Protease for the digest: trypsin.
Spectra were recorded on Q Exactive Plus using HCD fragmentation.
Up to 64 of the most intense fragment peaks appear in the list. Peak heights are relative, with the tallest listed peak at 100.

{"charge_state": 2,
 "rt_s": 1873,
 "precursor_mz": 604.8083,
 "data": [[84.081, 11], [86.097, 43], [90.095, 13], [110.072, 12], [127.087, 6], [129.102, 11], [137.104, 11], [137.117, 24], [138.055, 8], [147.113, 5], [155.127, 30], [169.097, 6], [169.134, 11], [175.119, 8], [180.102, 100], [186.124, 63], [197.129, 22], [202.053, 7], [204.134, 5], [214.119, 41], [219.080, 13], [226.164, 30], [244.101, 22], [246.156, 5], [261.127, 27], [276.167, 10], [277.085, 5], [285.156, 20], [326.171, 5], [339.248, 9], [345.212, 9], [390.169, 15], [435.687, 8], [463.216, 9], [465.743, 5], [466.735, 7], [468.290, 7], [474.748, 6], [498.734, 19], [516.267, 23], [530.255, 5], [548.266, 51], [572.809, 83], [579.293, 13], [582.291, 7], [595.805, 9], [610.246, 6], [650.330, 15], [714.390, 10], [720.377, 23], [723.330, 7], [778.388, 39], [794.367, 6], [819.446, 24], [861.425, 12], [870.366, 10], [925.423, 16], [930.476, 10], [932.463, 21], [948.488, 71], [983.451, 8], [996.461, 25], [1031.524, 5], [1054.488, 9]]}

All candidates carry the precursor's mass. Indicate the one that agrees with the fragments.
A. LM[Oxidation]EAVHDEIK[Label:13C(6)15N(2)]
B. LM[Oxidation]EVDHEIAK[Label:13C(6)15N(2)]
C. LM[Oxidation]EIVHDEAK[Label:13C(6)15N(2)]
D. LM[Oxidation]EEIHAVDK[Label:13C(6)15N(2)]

(B)
A count of matched b and y ions gives 8 for A, 15 for B, 10 for C and 8 for D.

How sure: 0.99
Assignments: 86.10 Imm-L/I | 110.07 Imm-H | 137.12 y_1-H2O | 155.13 y_1 | 197.13 b_2-CH4SO | 226.16 y_2 | 261.13 b_2 | 326.17 b_3-CH4SO | 339.25 y_3 | 390.17 b_3 | 435.69 b_7 2+ | 465.74 y_8-H2O 2+ | 468.29 y_4 | 474.75 y_8 2+ | 516.27 y_9-CH4SO 2+ | 548.27 y_9 2+ | 572.81 precursor-CH4SO 2+ | 595.81 precursor-H2O 2+ | 720.38 y_6 | 819.45 y_7 | 870.37 b_7 | 930.48 y_8-H2O | 948.49 y_8 | 983.45 b_8 | 1031.52 y_9-CH4SO | 1054.49 b_9